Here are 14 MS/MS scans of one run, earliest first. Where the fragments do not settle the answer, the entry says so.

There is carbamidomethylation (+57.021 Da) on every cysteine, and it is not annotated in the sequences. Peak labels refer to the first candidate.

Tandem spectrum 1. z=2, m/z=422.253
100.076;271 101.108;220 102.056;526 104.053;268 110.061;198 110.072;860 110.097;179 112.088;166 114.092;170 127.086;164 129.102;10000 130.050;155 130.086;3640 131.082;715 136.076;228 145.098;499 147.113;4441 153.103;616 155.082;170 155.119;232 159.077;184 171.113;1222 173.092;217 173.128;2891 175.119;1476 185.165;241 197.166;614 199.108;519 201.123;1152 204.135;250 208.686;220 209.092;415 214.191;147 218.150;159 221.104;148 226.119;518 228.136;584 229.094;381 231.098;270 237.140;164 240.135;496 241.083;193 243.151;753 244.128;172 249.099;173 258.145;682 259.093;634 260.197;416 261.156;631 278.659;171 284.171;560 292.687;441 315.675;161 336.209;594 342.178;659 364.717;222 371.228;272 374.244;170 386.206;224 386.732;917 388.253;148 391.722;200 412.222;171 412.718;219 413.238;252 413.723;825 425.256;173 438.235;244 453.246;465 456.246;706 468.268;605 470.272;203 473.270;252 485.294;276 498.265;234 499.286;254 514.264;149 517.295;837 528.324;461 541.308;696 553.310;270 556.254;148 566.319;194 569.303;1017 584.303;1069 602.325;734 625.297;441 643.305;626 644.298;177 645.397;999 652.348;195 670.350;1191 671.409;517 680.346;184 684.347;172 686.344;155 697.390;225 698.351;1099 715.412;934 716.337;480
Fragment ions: no ion series assigned
Top hit: no confident match
Measured neutral mass: 842.491 Da

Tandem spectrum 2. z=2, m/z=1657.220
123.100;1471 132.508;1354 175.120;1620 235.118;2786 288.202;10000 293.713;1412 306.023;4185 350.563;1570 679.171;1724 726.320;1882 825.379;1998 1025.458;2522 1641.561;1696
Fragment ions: y1 175.120; y2 288.202; b7 726.320; b8 825.379; b10 1025.458; int(PH) 235.118
Top hit: TAMSTPHVAEPAENEQDEQDENGAEASADLR at M+1 45%; alternatively TAMSTPHVAEPAENEQDEQDEN(deam)GAEASADLR 10%
The extra dalton could be deamidation or an isotope peak.
Measured neutral mass: 3312.425 Da (M+1 peak)

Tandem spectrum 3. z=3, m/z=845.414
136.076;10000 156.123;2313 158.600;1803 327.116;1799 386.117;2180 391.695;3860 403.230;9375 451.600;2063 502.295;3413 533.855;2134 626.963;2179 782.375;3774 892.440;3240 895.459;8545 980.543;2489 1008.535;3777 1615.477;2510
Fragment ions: y4 403.230; y5 502.295; y8 892.440; b7 782.375; b7²⁺ 391.695; b8 895.459; b9 1008.535; a9 980.543; immonium Y 136.076
Top hit: (+26)-TSRPENAIIYNNNEDFQVGQAK 35%
Measured neutral mass: 2533.220 Da

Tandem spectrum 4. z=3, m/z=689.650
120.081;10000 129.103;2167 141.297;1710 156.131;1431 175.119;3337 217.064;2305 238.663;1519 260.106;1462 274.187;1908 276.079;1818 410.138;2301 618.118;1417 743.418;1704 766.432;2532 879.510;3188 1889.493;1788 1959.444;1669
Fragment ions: y1 175.119; y2 274.187; y6 766.432; y7 879.510; b3 410.138; immonium F 120.081
Top hit: M(ox)DFDQTDN(deam)GFLQLNHVR 50%; alternatively M(ox)DFDQTDNGFLQLNHVR at M+1 35%
The extra dalton could be deamidation or an isotope peak.
Measured neutral mass: 2065.928 Da

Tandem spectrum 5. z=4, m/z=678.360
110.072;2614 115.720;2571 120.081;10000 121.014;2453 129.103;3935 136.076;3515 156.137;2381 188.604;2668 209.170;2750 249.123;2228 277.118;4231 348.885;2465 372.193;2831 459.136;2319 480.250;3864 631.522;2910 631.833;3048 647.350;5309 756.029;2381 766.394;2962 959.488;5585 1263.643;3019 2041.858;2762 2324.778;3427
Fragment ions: y5 647.350; y8 959.488; y8²⁺ 480.250; b2 277.118; y1-H2O 129.103; b3-H2O 372.193; a2 249.123; immonium F 120.081; immonium Y 136.076
Top hit: EFLVPSREPGKFYSLPQSPQQFK at M+1 60%
Measured neutral mass: 2709.411 Da (M+1 peak)

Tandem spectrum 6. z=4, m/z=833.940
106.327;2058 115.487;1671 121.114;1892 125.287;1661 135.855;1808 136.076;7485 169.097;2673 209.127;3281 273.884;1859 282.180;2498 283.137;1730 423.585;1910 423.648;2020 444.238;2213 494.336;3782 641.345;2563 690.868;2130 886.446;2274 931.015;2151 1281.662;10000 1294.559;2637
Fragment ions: y7 886.446; y11 1281.662; y11²⁺ 641.345; y12²⁺ 690.868; b10 1294.559; int(PAL) 282.180; int(PAN) 283.137; immonium Y 136.076
Top hit: INERYELCDTYPALLVVPANIPDEELKR at M+2 60%
Measured neutral mass: 3331.731 Da (M+2 peak)

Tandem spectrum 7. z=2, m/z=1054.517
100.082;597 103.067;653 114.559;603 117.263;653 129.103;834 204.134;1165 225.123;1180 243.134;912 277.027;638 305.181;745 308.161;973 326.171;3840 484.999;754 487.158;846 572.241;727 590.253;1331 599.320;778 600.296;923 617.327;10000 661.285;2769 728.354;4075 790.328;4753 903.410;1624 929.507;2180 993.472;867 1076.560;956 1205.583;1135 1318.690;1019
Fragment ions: y2 204.134; y3 305.181; y6 617.327; y9 929.507; y10 1076.560; y12 1318.690; b2 243.134; b5 590.253; b6 661.285; b7 790.328; b8 903.410; y1-H2O 129.103; y6-H2O 599.320; y6-NH3 600.296; y7-NH3 728.354; b2-H2O 225.123; b3-H2O 326.171; b5-H2O 572.241
Top hit: (ac)-VTTMDAELEFAIQPNTTGK 90%
Measured neutral mass: 2107.019 Da

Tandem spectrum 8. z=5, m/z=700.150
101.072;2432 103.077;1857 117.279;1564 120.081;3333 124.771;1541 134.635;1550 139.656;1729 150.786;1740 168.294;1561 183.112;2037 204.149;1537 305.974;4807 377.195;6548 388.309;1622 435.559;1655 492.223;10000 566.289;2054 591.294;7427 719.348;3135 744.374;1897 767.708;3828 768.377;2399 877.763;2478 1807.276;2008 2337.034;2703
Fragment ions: y3 377.195; y4 492.223; y5 591.294; y6 719.348; b21³⁺ 767.708; immonium Q 101.072; immonium F 120.081
Top hit: LCDLHAIHGILTNSGDFLHDAFLSGAQVDMAR at M+2 55%
Measured neutral mass: 3495.714 Da (M+2 peak)

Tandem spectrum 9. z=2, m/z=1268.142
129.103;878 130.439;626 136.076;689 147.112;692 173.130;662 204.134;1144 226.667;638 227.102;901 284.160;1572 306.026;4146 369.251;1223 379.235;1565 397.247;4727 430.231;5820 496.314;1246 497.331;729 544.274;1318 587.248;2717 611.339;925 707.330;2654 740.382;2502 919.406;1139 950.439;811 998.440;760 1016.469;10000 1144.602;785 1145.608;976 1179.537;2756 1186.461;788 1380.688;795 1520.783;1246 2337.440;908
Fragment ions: y1 147.112; y2 204.134; y4 430.231; y5 544.274; y6 707.330; y8 919.406; y9 1016.469; y10 1179.537; b3 284.160; b4 397.247; b5 496.314; b6 611.339; b7 740.382; b10 1144.602; y1-H2O 129.103; y9-H2O 998.440; b4-H2O 379.235; a4 369.251; int(PE) 227.102; int(PPDYN) 587.248; immonium Y 136.076; b10+i 1145.608
Top hit: (+26)-LGSLVDEFKELVYPPDYNPEGK 90%
Measured neutral mass: 2534.269 Da

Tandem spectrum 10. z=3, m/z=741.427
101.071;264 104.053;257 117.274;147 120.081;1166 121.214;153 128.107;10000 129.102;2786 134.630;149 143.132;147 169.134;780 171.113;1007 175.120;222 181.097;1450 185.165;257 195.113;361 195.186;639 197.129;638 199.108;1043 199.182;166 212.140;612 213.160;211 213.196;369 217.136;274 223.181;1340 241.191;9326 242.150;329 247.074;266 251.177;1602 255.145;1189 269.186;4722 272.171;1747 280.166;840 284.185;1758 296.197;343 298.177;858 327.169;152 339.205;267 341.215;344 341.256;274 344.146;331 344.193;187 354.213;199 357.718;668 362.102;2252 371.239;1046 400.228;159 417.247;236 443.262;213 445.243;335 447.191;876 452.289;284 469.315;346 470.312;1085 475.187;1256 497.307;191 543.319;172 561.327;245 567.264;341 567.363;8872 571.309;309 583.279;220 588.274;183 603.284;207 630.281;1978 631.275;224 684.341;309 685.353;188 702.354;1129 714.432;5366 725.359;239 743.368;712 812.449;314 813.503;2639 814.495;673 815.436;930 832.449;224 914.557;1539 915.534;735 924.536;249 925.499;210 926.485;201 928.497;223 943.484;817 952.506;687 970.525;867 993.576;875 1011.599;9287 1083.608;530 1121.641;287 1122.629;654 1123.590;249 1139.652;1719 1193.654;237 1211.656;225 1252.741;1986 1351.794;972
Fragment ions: y1 175.120; y2 272.171; y3 371.239; y4 470.312; y5 567.363; y5²⁺ 284.185; y6 714.432; y6²⁺ 357.718; y7 813.503; y8 914.557; y9 1011.599; y10 1139.652; y11 1252.741; y12 1351.794; b2 269.186; b3 400.228; b5 630.281; b6 743.368; b8 970.525; b9 1083.608; b10 1211.656; y2-NH3 255.145; y3-NH3 354.213; y9-H2O 993.576; y9-H2O²⁺ 497.307; y10-H2O 1121.641; y10-NH3 1122.629; y10-H2O²⁺ 561.327; b2-H2O 251.177; b6-H2O 725.359; b8-H2O 952.506; b10-H2O 1193.654; a1 128.107; a2 241.191; int(PV-CO) 169.134; int(PT-CO) 171.113; int(PT-H2O) 181.097; int(VL-CO) 185.165; int(PV) 197.129; int(PT) 199.108; int(VL) 213.160; int(LQ) 242.150; int(MD) 247.074; int(PTV-H2O) 280.166; int(PVV) 296.197; int(PTV) 298.177; int(QPT) 327.169; int(LQP) 339.205; int(LKV) 341.256; int(DDL) 344.146; int(MDD) 362.102; int(VFPV) 443.262; int(PTVF) 445.243; int(KVLQ) 469.315; int(LMDD) 475.187; immonium Q 101.071; immonium M 104.053; immonium F 120.081
Top hit: (ac)-LLMDDLKVLQPTVFPVVPR 90%
Measured neutral mass: 2221.259 Da

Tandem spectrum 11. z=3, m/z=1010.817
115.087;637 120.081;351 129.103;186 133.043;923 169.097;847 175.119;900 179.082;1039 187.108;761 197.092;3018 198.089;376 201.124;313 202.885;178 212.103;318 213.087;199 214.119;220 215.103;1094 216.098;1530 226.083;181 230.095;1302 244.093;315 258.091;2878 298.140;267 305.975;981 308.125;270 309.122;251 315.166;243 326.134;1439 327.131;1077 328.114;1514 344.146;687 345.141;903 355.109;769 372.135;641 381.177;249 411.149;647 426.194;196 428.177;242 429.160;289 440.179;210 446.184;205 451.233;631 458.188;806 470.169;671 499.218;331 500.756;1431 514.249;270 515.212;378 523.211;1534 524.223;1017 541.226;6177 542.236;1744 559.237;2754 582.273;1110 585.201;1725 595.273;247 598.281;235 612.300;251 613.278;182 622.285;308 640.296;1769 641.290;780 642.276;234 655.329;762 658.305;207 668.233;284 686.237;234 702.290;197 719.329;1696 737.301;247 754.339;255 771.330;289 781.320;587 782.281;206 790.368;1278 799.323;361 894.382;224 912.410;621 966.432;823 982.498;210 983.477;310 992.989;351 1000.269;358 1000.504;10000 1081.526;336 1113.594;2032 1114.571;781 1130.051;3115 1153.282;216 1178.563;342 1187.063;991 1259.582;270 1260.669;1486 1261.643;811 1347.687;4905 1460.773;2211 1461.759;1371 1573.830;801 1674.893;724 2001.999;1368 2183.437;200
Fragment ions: y1 175.119; y3 451.233; y4 582.273; y5 719.329; y6 790.368; y8 1000.504; y8²⁺ 500.756; y9 1113.594; y10 1260.669; y11 1347.687; y12 1460.773; y14 1674.893; y17 2001.999; y18²⁺ 1081.526; y19²⁺ 1130.051; y20²⁺ 1187.063; b2 215.103; b3 344.146; b4 458.188; b5 559.237; b6 658.305; y8-H2O 982.498; y8-NH3 983.477; y17-NH3²⁺ 992.989; y20-NH3²⁺ 1178.563; b2-H2O 197.092; b3-H2O 326.134; b4-H2O 440.179; b5-H2O 541.226; b6-H2O 640.296; b7-H2O 754.339; a2 187.108; int(NT-H2O) 198.089; int(TV) 201.124; int(NP) 212.103; int(PD) 213.087; int(VN) 214.119; int(NT) 216.098; int(EN-H2O) 226.083; int(PC-CO) 230.095; int(EN) 244.093; int(PC) 258.091; int(NTV) 315.166; int(TEN-H2O) 327.131; int(PDD) 328.114; int(TEN) 345.141; int(NPC) 372.135; int(PDDT) 429.160; int(PCPD) 470.169; int(PCPDD) 585.201; int(PDDTLI) 655.329; immonium F 120.081; immonium C(cam) 133.043
Top hit: (ac)-ATENTVNPCPDDTLISFLPLAHMFER 90%
Measured neutral mass: 3029.429 Da

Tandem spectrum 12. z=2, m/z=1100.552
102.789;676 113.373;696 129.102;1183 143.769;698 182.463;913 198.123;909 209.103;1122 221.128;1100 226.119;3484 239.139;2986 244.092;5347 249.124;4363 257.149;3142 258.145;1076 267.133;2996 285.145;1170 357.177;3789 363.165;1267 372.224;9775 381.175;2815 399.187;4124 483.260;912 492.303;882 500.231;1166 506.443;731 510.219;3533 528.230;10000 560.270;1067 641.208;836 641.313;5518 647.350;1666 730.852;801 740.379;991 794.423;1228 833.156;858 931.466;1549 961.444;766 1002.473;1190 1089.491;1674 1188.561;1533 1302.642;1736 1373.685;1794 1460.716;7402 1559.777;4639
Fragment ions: y3 372.224; y5 647.350; y6 794.423; y7 931.466; y10 1302.642; y11 1373.685; y12 1460.716; y12²⁺ 730.852; y13 1559.777; b2 285.145; b3 399.187; b4 528.230; b5 641.313; b6 740.379; y1-H2O 129.102; y2-NH3 258.145; y4-NH3 483.260; b2-H2O 267.133; b3-H2O 381.175; b4-H2O 510.219; a2 257.149; a4 500.231; int(QP-CO) 198.123; int(QP) 226.119; int(NE) 244.092; int(LNE) 357.177
Top hit: (ac)-ELNELVSAIEEHFFQPQK 80%
Measured neutral mass: 2199.089 Da

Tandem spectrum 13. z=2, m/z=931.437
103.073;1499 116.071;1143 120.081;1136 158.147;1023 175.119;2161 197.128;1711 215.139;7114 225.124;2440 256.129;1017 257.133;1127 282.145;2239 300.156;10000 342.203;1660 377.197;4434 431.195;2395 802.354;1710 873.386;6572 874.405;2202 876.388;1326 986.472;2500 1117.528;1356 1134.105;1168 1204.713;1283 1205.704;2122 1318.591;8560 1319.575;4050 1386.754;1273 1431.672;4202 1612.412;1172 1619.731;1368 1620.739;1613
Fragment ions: y1 175.119; y3 377.197; y6 802.354; y7 873.386; y8 986.472; y9 1117.528; y11 1318.591; y12 1431.672; y14 1619.731; b3 300.156; b4 431.195; b8 876.388; b2-H2O 225.124; b3-H2O 282.145; a1 116.071; a2 215.139; immonium F 120.081; y14+i 1620.739
Top hit: (ac)-TVGMLSNMIAFYDMAR 85%
Measured neutral mass: 1860.859 Da

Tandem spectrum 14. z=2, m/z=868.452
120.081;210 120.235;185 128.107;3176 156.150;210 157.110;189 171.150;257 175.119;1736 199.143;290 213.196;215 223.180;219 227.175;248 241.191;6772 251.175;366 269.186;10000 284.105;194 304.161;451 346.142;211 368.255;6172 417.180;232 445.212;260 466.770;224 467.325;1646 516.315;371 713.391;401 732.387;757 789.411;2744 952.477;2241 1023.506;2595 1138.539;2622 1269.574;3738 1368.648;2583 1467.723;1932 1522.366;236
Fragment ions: y1 175.119; y2 304.161; y4 516.315; y6 732.387; y7 789.411; y8 952.477; y9 1023.506; y10 1138.539; y11 1269.574; y12 1368.648; y13 1467.723; b2 269.186; b3 368.255; b4 467.325; b6 713.391; y1-H2O 157.110; b2-H2O 251.175; a1 128.107; a2 241.191; int(VV-CO) 171.150; int(VV) 199.143; int(VMD) 346.142; int(VMDA) 417.180; int(VVMD) 445.212
Top hit: (ac)-IIVVMDAYGSELVER 85%
Measured neutral mass: 1734.889 Da

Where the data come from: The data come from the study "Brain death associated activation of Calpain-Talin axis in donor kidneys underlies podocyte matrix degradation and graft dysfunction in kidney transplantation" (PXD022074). The origin of the sample is Homo sapiens. The study asks whether proteolytic degradation of podocyte cytoskeletal proteins in kidneys donated after brain death relates to post-transplant graft dysfunction. Pooled donor kidney biopsies from suboptimal and good outcome groups were separated by SDS-PAGE, and gel lanes were cut into slices for protein topography and migration analysis (PROTOMAP). Each pool was run in two aliquot lanes. Experimental condition: run type: fraction series; material: kidney cortex biopsy, pooled; fraction: gel slice 10. Enzyme: trypsin. MS used: Q Exactive HF.